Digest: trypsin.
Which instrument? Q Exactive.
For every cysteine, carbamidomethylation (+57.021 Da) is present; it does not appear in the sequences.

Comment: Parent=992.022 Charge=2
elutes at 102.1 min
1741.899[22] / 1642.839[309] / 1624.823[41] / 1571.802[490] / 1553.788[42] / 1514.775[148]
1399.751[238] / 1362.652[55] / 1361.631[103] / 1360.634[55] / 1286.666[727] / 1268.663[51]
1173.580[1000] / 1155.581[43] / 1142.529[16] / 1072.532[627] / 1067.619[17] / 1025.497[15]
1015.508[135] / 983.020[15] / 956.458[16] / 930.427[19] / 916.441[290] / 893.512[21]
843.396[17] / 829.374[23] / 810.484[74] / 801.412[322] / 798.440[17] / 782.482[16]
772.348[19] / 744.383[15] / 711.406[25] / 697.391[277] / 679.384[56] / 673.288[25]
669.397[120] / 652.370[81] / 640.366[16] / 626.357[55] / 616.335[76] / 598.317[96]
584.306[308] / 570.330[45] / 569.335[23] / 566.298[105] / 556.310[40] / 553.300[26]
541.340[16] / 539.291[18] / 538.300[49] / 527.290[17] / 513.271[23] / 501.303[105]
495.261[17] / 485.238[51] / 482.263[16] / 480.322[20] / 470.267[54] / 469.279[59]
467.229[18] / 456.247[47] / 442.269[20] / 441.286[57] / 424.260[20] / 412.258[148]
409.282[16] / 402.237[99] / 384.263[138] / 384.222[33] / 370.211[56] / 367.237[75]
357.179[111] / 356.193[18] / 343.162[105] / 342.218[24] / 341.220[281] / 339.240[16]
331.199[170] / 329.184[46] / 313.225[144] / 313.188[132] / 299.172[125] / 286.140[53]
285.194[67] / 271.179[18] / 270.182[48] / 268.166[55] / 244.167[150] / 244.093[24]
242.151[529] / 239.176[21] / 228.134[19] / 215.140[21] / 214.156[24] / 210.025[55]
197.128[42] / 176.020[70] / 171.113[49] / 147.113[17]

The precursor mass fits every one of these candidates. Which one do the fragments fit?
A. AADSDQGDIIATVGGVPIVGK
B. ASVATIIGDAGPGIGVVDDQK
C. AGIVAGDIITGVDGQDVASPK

C, i.e. AGIVAGDIITGVDGQDVASPK. Number of matched b and y ions: 1 for A, 4 for B and 25 for C.

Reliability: near certain
Explained peaks: 147.113 (y1); 244.167 (y2); 331.199 (y3); 402.237 (y4); 501.303 (y5); 616.335 (y6); 801.412 (y8); 916.441 (y9); 1015.508 (y10); 1072.532 (y11); 1173.580 (y12); 1286.666 (y13); 1399.751 (y14); 1514.775 (y15); 1571.802 (y16); 1642.839 (y17); 1741.899 (y18); 242.151 (b3); 341.220 (b4); 412.258 (b5); 469.279 (b6); 584.306 (b7); 697.391 (b8); 810.484 (b9); 1067.619 (b12); 313.188 (y3-18); 384.222 (y4-18); 598.317 (y6-18); 1268.663 (y13-18); 1553.788 (y16-18); 1624.823 (y17-18); 566.298 (b7-18); 679.384 (b8-18); 893.512 (b10-18); 214.156 (a3); 313.225 (a4); 384.263 (a5); 441.286 (a6); 556.310 (a7); 669.397 (a8); 782.482 (a9); 983.020 (p-18^2+); 171.113 (int. GI); 197.128 (int. IT-18); 215.140 (int. IT); 228.134 (int. VAG); 244.093 (int. QD); 270.182 (int. GIV); 286.140 (int. GDI); 343.162 (int. QDV); 357.179 (int. AGDI)